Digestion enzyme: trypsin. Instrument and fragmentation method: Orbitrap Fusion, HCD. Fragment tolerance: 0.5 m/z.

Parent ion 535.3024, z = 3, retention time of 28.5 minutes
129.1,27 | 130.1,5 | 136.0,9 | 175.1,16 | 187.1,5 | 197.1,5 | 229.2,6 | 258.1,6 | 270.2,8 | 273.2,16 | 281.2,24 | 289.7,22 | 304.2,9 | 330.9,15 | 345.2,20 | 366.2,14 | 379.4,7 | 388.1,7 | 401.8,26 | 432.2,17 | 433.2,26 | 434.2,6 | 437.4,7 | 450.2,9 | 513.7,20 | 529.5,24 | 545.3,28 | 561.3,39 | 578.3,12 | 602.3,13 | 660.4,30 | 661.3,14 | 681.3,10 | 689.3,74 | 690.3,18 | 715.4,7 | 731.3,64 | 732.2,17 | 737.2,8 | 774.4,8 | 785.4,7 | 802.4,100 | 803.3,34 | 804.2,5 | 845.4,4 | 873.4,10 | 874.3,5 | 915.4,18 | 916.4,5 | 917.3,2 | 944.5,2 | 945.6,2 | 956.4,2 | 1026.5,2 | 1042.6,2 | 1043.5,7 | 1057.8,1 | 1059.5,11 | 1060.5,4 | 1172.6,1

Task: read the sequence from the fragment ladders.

For precursor m/z 535.3024 and charge 3+: neutral mass 1602.885 Da.

y-ion ladder, read starting at the C-terminus, from H2O plus a proton (19.018):
y1 175.1: +156.1 = R
y2 304.2: +129.1 = E
y3 432.2: +128.0 = K/Q
y4 545.3: +113.1 = L/I
y5 660.4: +115.1 = D
y6 731.3: +70.9 = A
y8 915.4: +184.1 = possibly A + L/I, or P + S (order not shown)
y9 1043.5: +128.1 = K/Q
The last y ion falls 560.4 short of MH+, which corresponds to a gap, not read here

b series from the N-terminal end, starting value H+ (1.007):
b2 270.2: +269.2 = possibly L/I + R (order not shown)
b3 433.2: +163.0 = Y
b4 561.3: +128.1 = K/Q
b5 689.3: +128.0 = K/Q
b7 873.4: +184.1 = possibly A + L/I, or P + S (order not shown)
b8 944.5: +71.1 = A
b9 1059.5: +115.0 = D
b10 1172.6: +113.1 = L/I
Last b -> MH+ - H2O (whole peptide): 413.3 = a gap, not read here

These steps get as far as [269.2]Y(K/Q)(K/Q)[184.1]ADL(K/Q)ER, leaving the gaps open. Any L could be I.

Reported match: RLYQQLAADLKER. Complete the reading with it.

The gap of 269.2 is RL, calculated 269.185.
The gap of 184.1 is LA, calculated 184.121.
Total: 1602.884 Da calculated, 1602.885 Da from the precursor.

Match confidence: almost certain
Peak annotations:
- a1, 129.1
- Imm-Y, 136.0
- y1, 175.1
- b2, 270.2
- y4²⁺, 273.2
- b4²⁺, 281.2
- y2, 304.2
- y5²⁺, 330.9
- b5²⁺, 345.2
- y6²⁺, 366.2
- y7²⁺ or b6²⁺, 401.8
- y3, 432.2
- b3, 433.2
- b3 M+1, 434.2
- b7²⁺, 437.4
- parent-H2O³⁺, 529.5
- y4, 545.3
- b4, 561.3
- y5, 660.4
- y5 M+1, 661.3
- b5, 689.3
- b5 M+1, 690.3
- y6, 731.3
- y6 M+1, 732.2
- y7 or b6, 802.4
- b7, 873.4
- b7 M+1, 874.3
- y8, 915.4
- y8 M+1, 916.4
- b8, 944.5
- y9, 1043.5
- b9, 1059.5
- b9 M+1, 1060.5
- b10, 1172.6